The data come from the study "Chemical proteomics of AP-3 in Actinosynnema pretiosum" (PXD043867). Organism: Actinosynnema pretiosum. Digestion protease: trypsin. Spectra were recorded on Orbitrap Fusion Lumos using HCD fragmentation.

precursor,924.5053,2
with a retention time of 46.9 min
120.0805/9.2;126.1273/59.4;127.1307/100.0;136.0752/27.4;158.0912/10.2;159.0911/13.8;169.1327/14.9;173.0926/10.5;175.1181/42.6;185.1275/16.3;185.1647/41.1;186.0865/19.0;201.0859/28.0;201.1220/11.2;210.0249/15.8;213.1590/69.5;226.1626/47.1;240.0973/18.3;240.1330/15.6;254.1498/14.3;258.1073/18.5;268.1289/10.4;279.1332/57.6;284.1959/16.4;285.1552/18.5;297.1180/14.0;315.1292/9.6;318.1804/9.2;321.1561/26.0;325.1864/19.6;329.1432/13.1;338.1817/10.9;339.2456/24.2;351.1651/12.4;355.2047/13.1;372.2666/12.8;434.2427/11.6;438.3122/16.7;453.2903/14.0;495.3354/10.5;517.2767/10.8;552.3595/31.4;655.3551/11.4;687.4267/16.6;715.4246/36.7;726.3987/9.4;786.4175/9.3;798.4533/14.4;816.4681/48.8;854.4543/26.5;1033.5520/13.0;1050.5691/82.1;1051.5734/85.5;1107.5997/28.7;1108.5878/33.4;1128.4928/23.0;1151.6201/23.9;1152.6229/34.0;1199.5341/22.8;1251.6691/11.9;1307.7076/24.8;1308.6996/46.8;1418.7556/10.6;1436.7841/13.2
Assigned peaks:
120.08 Imm-F
136.08 Imm-Y
158.09 y1-17
175.12 y1
185.16 a2
213.16 b2
254.15 int(PVG)
284.20 b3
285.16 int(QGV)
297.12 int(EQG-18)
315.13 int(EQG)
318.18 int(FGL)
321.16 y2-17
325.19 int(PVGA)
329.14 int(AEQ)
338.18 y2
434.24 y3-17
517.28 y10-17(2+)
655.36 y5
726.40 y6
854.45 y8
1050.57 y10
1051.57 b11
1151.62 y11
1152.62 y11 isotope
1307.71 y13
Proposed sequence: VLAEQGVTPVGAAFGLYR (99%)
Formula: C85H134N22O24
Calculated monoisotopic mass: 1846.9941 Da
Precursor mass error: +1.0 ppm
Matched intensity: 42%
Source protein: GyrI-like domain-containing protein (KCV87_25030, A0AA45L4B9)
Position in protein: 41-58
Observed mass: 1846.996 Da
Residues whose order the peaks leave open: V1-L2, E4-Q5, G6-V7, P9-V10, F14-L16